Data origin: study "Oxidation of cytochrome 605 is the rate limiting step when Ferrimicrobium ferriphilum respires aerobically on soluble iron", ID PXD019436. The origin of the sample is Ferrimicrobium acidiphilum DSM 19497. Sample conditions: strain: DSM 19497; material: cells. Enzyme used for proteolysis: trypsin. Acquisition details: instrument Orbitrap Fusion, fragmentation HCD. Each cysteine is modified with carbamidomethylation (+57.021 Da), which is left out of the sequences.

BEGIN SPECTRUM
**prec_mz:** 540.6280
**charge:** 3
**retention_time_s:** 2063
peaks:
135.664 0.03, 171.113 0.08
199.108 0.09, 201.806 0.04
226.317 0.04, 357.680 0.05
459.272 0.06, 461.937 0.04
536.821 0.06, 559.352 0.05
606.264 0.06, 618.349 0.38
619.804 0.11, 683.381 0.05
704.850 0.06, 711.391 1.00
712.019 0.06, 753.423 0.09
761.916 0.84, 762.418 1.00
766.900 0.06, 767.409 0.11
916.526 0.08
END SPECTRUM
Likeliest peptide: PTWYRPPYGIITR
Match confidence: 0.99
Mods: none | Molecular formula: C78H114N20O18 | Theoretical neutral mass: 1618.8620 Da | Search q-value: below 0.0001 | Protein match: Peptidoglycan-N-acetylglucosamine deacetylase (pgdA, A0A0D8FX76) | Position in protein: 136-148 | Organism: Ferrimicrobium acidiphilum | Order taken from the database: P6-Y8, G9-R13
Fragment matches:
  171.113 a2
  199.108 b2
  536.821 y9²⁺
  559.352 y5
  618.349 y10²⁺
  711.391 y11²⁺
  761.916 y12²⁺
  762.418 y12²⁺ iso1
  916.526 y8